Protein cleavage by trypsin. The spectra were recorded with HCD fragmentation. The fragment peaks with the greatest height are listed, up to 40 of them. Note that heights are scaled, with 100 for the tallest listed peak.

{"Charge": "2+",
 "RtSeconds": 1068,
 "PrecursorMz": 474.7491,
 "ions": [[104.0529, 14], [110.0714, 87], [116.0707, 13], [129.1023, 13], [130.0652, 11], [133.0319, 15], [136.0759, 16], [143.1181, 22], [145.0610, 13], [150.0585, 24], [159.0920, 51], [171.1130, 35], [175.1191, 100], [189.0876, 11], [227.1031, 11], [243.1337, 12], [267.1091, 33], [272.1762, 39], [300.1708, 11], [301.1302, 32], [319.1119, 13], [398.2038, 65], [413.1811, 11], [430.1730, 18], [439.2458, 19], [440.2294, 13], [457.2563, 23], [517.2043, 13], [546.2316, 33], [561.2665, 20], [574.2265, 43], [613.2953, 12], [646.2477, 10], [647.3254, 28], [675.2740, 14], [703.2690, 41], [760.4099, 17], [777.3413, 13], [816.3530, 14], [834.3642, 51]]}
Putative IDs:
* STLSWQAR 0.40
Fragment assignments: y1 175.1191, y5 647.3254, y6 760.4099, b2 189.0876, Imm-W 159.0920